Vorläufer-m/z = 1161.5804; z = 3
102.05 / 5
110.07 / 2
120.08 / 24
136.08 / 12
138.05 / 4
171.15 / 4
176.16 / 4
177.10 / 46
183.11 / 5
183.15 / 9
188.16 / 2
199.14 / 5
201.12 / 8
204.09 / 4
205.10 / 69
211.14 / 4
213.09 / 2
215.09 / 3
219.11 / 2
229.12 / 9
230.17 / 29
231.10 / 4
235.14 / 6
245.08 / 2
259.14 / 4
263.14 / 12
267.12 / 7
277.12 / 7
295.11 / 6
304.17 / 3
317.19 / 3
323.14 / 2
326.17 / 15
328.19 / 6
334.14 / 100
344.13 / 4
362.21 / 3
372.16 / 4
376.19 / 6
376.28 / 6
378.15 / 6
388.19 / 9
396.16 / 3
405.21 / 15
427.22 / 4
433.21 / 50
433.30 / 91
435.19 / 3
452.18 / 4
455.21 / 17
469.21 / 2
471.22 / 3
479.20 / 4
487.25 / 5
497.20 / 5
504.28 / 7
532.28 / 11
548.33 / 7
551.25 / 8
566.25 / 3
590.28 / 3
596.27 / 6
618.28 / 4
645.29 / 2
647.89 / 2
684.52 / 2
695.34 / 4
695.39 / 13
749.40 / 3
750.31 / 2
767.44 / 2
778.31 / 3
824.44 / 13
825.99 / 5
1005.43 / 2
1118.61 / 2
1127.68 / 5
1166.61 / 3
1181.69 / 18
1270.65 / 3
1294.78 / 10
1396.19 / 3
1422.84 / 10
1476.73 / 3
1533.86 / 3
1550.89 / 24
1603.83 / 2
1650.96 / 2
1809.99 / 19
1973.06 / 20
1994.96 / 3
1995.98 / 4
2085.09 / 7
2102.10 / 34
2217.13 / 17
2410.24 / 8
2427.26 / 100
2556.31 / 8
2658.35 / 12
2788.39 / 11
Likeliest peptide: GFEVVYMTEPIDEYC[Carbamidomethyl]VQQLK[TMT6plex]EFDGK[TMT6plex], probability 99%
PTMs: carbamidomethylation on C15, a TMT 6/10/11-plex tag on K20 and a TMT 6/10/11-plex tag on K25
Chemical formula: C152[13C]8H242N32[15N]2O48S2
Precursor mass error: +0.1 ppm
Matched intensity: 84%
Neutral mass: 3481.719 Da
Residues the ladder does not order: G1-F2, M7-T8, P10-I11, C15-V16
Explained peaks:
| m/z | ion |
|---|---|
| 102.05 | immonium E |
| 120.08 | immonium F |
| 136.08 | immonium Y |
| 171.15 | int(VV-CO) |
| 177.10 | a2 |
| 183.15 | int(PI-CO) |
| 199.14 | int(VV) |
| 201.12 | int(EV-CO) |
| 205.10 | b2 |
| 211.14 | int(PI) |
| 213.09 | int(TE-H2O) |
| 229.12 | int(EV) |
| 230.17 | whole tag |
| 231.10 | int(TE) |
| 235.14 | int(VY-CO) |
| 245.08 | int(DE) |
| 263.14 | int(VY) |
| 267.12 | int(YM-CO) |
| 277.12 | int(FE) |
| 295.11 | int(YM) |
| 326.17 | int(PID) |
| 328.19 | int(EVV) |
| 334.14 | b3 |
| 362.21 | int(VVY) |
| 376.19 | int(FEV) |
| 376.28 | y1 |
| 378.15 | int(YMT-H2O) |
| 396.16 | int(YMT) |
| 405.21 | a4 |
| 433.21 | b4 |
| 433.30 | y2 |
| 455.21 | int(EPID) |
| 504.28 | a5 |
| 532.28 | b5 |
| 548.33 | y3 |
| 618.28 | int(PIDEY) |
| 647.89 | y7^2+ |
| 695.34 | b6 |
| 695.39 | y4 |
| 749.40 | int(K[TMT6plex]EFD) |
| 767.44 | y9-NH3^2+ |
| 778.31 | int(PIDEYC[Carbamidomethyl]) |
| 824.44 | y5 |
| 1181.69 | y6 |
| 1294.78 | y7 |
| 1422.84 | y8 |
| 1533.86 | y9-NH3 |
| 1550.89 | y9 |
| 1809.99 | y11 |
| 1973.06 | y12 |
| 2102.10 | y13 |
| 2217.13 | y14 |
| 2410.24 | y16-NH3 |
| 2427.26 | y16 |
| 2556.31 | y17 |

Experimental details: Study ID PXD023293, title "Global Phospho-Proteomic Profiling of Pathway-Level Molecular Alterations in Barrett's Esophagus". The sample was sourced from Homo sapiens. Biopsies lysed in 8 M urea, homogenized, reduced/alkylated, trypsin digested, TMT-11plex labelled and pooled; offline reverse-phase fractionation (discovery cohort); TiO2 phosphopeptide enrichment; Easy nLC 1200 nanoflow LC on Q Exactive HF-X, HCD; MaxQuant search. Experimental condition: material: esophageal biopsy; multiplexed: Barrett's esophagus, paired adjacent normal and non-Barrett's control biopsies. The protein sample was treated with trypsin for digestion. Measurements were performed with Q Exactive HF-X as the instrument. Where isotope peaks gave a fragment's charge, it was converted to its singly charged m/z.